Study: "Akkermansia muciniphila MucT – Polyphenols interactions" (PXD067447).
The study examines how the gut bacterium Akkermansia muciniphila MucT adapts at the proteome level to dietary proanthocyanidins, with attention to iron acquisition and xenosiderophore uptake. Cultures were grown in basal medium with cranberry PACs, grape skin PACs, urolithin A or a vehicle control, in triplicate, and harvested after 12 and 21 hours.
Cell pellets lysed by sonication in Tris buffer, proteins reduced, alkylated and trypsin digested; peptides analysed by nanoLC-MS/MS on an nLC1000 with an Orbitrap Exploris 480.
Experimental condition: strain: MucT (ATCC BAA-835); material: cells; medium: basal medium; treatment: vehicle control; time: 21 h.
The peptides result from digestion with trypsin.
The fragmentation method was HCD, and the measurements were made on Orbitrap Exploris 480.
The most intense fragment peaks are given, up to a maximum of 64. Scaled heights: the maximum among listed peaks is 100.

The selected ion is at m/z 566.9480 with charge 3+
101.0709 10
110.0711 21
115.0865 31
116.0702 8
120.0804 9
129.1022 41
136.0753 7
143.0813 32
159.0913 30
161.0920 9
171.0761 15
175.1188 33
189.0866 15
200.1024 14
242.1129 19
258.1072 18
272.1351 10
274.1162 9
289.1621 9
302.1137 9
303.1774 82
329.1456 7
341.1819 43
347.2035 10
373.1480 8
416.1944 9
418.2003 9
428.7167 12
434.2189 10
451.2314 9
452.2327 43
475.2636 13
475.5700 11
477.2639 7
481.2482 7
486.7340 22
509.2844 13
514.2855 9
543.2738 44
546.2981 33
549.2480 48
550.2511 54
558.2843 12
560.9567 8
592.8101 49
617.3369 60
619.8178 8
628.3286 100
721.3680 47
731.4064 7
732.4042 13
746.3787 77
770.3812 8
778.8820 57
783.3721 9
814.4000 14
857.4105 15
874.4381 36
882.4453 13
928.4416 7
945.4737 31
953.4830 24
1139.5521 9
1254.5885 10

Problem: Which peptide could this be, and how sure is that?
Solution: AADWAVLHSSRSDQR (prob. 0.99)

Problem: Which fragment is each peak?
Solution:
y1 175.1188
y2 303.1774
y3 418.2003
y8(2+) 486.7340
y9(2+) 543.2738
y10(2+) 592.8101
y11(2+) 628.3286
y12(2+) 721.3680
y12(3+) 481.2482
y13(2+) 778.8820
y14(2+) 814.4000
b2 143.0813
b3 258.1072
y11-NH3(2+) 619.8178
a2 115.0865
internal DW-CO 274.1162
internal DW 302.1137
internal ADW 373.1480
imm Q 101.0709
imm H 110.0711
imm W 159.0913